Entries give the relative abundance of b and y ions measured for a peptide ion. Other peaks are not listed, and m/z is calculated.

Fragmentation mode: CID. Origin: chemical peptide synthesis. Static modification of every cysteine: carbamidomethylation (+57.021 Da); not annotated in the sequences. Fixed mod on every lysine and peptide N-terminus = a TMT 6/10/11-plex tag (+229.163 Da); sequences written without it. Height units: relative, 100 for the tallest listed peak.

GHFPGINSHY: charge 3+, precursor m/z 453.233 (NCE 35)
182.081	4	y1
212.629	2	b2^2
286.163	14	b3^2
287.192	1	b1
319.140	1	y2
334.690	2	b4^2
345.664	3	y6^2
363.200	6	b5^2
394.190	100	y7^2
406.172	6	y3
419.742	3	b6^2
424.251	45	b2
467.725	14	y8^2
476.764	2	b7^2
520.215	13	y4
571.319	55	b3
588.809	8	b9^2
633.299	4	y5
690.321	9	y6
787.373	24	y7

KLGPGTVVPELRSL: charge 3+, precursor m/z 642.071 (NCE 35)
294.218	4	b1^2
350.760	6	b2^2
357.711	3	y6^2
375.235	5	y3
379.270	11	b3^2
427.797	1	b4^2
456.779	5	y8^2
488.319	59	y4
506.831	25	b6^2
507.303	13	y9^2
556.366	46	b7^2
584.340	2	y11^2
587.428	5	b1
605.900	100	b8^2
617.362	1	y5
654.426	2	b9^2
700.512	2	b2
714.414	36	y6
718.948	75	b10^2
757.534	5	b3
775.490	3	b11^2
813.483	14	y7
912.551	6	y8
1012.656	1	b6
1013.599	3	y9
1070.620	2	y10
1111.724	3	b7
1167.673	4	y11
1210.792	5	b8
1224.695	3	y12
1337.779	1	y13

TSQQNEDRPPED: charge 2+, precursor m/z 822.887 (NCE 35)
331.218	6	b1
360.140	9	y3
418.250	6	b2
457.193	46	y4
546.308	10	b3
594.794	53	b8^2
613.294	94	y5
614.265	18	y10^2
643.320	3	b9^2
674.367	12	b4
691.847	4	b10^2
728.321	32	y6
756.368	80	b11^2
788.410	12	b5
857.364	5	y7
917.453	35	b6
971.406	8	y8
1032.479	100	b7
1099.465	4	y9
1188.581	27	b8
1227.524	3	y10
1314.556	12	y11